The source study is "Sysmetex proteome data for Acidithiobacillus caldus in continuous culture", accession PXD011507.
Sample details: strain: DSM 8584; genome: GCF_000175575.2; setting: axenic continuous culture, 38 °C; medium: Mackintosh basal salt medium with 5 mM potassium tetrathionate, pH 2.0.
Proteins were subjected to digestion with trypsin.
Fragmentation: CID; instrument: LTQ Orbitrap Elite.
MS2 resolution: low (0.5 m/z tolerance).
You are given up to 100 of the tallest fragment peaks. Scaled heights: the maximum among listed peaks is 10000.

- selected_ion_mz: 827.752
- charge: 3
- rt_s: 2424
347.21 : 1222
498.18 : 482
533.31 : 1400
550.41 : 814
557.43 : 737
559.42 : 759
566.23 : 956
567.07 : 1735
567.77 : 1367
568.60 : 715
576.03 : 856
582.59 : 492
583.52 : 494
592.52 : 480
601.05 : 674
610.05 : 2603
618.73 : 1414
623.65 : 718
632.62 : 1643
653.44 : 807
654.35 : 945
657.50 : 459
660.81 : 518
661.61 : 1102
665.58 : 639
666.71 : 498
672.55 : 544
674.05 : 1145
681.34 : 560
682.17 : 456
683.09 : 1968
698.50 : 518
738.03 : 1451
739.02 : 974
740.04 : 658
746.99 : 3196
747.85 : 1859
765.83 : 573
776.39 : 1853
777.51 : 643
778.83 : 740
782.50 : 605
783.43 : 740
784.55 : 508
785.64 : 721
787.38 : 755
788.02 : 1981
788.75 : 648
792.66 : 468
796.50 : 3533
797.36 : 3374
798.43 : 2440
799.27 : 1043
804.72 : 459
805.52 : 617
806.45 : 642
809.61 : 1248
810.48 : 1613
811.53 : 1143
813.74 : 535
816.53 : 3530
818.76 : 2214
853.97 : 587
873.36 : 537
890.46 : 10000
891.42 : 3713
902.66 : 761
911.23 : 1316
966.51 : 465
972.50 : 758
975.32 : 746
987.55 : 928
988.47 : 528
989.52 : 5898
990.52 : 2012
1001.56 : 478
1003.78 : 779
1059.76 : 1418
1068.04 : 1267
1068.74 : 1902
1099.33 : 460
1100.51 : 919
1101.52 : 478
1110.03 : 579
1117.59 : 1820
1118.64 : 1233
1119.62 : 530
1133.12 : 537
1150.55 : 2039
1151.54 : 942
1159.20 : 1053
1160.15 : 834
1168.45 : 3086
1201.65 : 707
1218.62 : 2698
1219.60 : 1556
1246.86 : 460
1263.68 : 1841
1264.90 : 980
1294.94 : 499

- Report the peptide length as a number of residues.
  Residues: 22.

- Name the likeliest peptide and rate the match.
  VTKVENGQMYITQVNDQGETVK
Est. probability: 99%

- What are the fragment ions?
  y8 890.46
y9 989.52
y8 M+1 891.42
b14++ 796.50
b13++ 746.99
b21++ 1168.45
y11 1218.62
y11++ 610.05
b10 1150.55
y9 M+1 990.52
b12++ 683.09
y7 776.39
b11 1263.68
y10 1117.59
b11++ 632.62
y11 M+1 1219.60
b13-H2O++ 738.03
y5 533.31
b16++ 911.23
b19++ or y19-H2O++ 1068.04
y3 347.21
b12-H2O++ 674.05
b21-H2O++ 1159.20
b6-NH3 654.35
b10 M+1 1151.54
b9 987.55
y10-NH3 1100.51
b10++ 576.03
b6-H2O 653.44
y9-NH3 972.50
b5 557.43
y7 M+1 777.51
b9 M+1 988.47
y10-NH3 M+1 1101.52

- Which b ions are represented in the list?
  b5, b9, b10, b11, b12, b13, b14, b16 and b21.

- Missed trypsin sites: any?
  Yes, 1; the enzyme did not cut after K3.